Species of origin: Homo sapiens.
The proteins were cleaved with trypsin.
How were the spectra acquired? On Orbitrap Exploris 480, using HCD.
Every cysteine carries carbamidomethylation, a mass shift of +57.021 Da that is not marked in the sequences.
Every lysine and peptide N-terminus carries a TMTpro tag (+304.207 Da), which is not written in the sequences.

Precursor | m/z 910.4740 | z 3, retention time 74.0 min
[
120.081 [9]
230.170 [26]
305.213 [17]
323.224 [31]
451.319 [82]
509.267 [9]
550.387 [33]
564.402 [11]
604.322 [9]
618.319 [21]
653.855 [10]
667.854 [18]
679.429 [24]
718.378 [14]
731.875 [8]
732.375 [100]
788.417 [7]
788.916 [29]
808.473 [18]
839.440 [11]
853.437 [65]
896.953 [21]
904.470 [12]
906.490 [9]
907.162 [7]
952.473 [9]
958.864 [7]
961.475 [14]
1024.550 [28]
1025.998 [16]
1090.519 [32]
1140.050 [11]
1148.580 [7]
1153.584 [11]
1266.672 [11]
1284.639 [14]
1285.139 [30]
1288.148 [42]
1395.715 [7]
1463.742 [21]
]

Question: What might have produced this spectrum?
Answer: EGRPSGEAFVELESEEEVK
Conf.: 99%

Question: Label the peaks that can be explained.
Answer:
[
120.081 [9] imm(F)
230.170 [26] ?
305.213 [17] whole tag
323.224 [31] ?
451.319 [82] y1
509.267 [9] b7(2+)
550.387 [33] y2
564.402 [11] ?
604.322 [9] ?
618.319 [21] b9(2+)
653.855 [10] ?
667.854 [18] b10(2+)
679.429 [24] y3
718.378 [14] ?
731.875 [8] ?
732.375 [100] b11(2+)
788.417 [7] ?
788.916 [29] b12(2+)
808.473 [18] y4
839.440 [11] ?
853.437 [65] b13(2+)
896.953 [21] b14(2+)
904.470 [12] precursor-18(3+)
906.490 [9] ?
907.162 [7] ?
952.473 [9] b15-18(2+)
958.864 [7] ?
961.475 [14] b15(2+)
1024.550 [28] y6
1025.998 [16] b16(2+)
1090.519 [32] b17(2+)
1140.050 [11] b18(2+)
1148.580 [7] y18(2+)
1153.584 [11] y7
1266.672 [11] y8
1284.639 [14] ?
1285.139 [30] ?
1288.148 [42] ?
1395.715 [7] y9
1463.742 [21] b11
]

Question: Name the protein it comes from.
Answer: Heterogeneous nuclear ribonucleoprotein H2 (HNRNPH2, P55795), residues 50 to 68.

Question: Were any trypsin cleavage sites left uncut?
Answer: There are none.

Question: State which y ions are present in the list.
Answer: y1, y2, y3, y4, y6, y7, y8, y9 and y18.

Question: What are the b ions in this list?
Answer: b7, b9, b10, b11, b12, b13, b14, b15, b16, b17 and b18.